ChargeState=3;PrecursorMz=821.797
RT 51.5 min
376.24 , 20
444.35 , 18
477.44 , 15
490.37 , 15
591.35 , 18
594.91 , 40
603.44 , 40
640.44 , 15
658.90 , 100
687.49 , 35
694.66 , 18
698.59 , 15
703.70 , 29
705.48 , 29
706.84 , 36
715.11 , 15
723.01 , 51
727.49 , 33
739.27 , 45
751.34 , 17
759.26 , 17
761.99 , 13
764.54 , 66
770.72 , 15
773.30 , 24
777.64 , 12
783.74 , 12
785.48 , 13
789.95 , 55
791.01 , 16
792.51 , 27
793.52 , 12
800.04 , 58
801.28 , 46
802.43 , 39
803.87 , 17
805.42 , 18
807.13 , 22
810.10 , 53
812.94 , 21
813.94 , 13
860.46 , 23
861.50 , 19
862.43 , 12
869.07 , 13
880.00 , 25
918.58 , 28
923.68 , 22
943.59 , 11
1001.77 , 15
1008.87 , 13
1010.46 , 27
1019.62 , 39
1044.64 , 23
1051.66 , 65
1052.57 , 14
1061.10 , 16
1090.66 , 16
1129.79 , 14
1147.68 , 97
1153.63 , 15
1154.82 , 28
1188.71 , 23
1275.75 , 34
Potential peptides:
1) [+229.1629]-LTPVSPVQHQGATVNNTNK[+229.1629] [near certain, 99%]
PTMs: a TMT 6/10/11-plex tag on the N-terminus and a TMT 6/10/11-plex tag on K19
Formula: C101[13C]8H181N29[15N]2O33
Explained intensity: 52%
Cleavages seen: 15 of 18
Protein match: DNA-binding protein RFX7 (RFX7, Q2KHR2)
Matched peaks: {"y1": 376.24, "y2": 490.37, "y3": 591.35, "y4": 705.48, "y6": 918.58, "y7": 1019.62, "y8": 1090.66, "y9": 1147.68, "y10": 1275.75, "y11^2": 706.84, "y14^2": 869.07, "y17^2": 1010.46, "y18^2": 1061.10, "b2": 444.35, "b4": 640.44, "b5": 727.49, "b7": 923.68, "b8": 1051.66, "b9": 1188.71, "b9^2": 594.91, "b10^2": 658.90, "b11^2": 687.49, "b12^2": 723.01, "b15^2": 880.00, "b18^2": 1044.64, "b13-H2O^2": 764.54, "b8 iso1": 1052.57}

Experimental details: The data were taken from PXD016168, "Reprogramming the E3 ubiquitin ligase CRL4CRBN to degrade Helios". Organism(s): Homo sapiens. Experimental condition: run type: fraction series; strain: Jurkat; material: cells; health: T-cell acute lymphoblastic leukemia cell line; time: 4 hours; tmt channels: vehicle (DMSO) x3, ALV1 1 µM, ALV2 1 µM; fraction: 8. Proteins were subjected to digestion with trypsin. Run on Orbitrap Fusion Lumos, fragmented with CID. Fragment masses are of low resolution, good to about 0.5 m/z.